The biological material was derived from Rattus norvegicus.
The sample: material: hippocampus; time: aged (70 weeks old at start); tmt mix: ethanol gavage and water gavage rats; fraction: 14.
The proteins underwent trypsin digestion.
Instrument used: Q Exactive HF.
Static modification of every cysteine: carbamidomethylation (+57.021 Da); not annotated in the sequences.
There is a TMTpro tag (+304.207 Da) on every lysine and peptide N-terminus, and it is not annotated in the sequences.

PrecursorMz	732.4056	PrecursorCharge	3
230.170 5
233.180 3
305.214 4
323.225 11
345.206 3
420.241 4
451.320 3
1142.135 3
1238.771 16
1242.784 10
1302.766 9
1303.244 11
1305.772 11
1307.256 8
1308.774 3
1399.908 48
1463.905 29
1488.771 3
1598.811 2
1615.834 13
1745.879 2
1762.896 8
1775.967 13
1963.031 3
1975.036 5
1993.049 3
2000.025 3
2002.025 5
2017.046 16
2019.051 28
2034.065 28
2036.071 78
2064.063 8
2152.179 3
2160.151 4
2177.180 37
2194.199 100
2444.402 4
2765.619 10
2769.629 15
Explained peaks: y1 +K (451.32) | y11 (1775.97) | b1 +D (420.24) | b9 (1488.77) | b10-H2O (1598.81) | cleaved tag (305.21)
Likeliest peptide: DRREEEQLQQQK (prob. 0.90)
PTMs: only the fixed ones; Mass error: -0.1 ppm; Intensity explained: 5%; Bonds covered: 3 of 11; Source protein: Ubiquitin carboxyl-terminal hydrolase 8 (Usp8, D3ZN39); Residues: 126-137; Taxon: Rattus norvegicus; Measured neutral mass: 2194.195 Da